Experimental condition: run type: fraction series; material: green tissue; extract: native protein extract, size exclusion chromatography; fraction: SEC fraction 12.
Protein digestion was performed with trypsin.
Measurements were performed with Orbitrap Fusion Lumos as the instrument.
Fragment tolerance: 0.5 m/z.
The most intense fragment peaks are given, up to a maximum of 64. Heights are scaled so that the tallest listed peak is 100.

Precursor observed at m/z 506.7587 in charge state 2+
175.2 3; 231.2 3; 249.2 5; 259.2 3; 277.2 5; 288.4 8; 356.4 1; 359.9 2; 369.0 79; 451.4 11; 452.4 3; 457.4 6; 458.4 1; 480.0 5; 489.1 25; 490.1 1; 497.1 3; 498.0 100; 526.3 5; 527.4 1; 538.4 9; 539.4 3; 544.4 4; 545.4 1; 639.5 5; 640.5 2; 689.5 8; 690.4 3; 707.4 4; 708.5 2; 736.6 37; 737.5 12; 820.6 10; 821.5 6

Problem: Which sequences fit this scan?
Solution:
1) EFPTSYIR, probability 99%

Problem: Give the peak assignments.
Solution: 175.2 y1 | 288.4 y2 | 451.4 y3 | 538.4 y4 | 639.5 y5 | 736.6 y6 | 369.0 y6^2 | 277.2 b2 | 359.9 y6-H2O^2 | 259.2 b2-H2O | 356.4 b3-H2O | 457.4 b4-H2O | 544.4 b5-H2O | 707.4 b6-H2O | 820.6 b7-H2O | 249.2 a2 | 498.0 prec-H2O^2 | 452.4 y3 isotope | 458.4 b4-H2O isotope | 539.4 y4 isotope | 545.4 b5-H2O isotope | 640.5 y5 isotope | 708.5 b6-H2O isotope | 737.5 y6 isotope | 821.5 b7-H2O isotope

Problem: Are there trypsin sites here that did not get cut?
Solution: No missed cleavages.

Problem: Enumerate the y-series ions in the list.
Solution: y1, y2, y3, y4, y5 and y6.

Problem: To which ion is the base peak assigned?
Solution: At m/z 498.0 the ion is prec-H2O^2, which denotes the whole peptide after loss of water.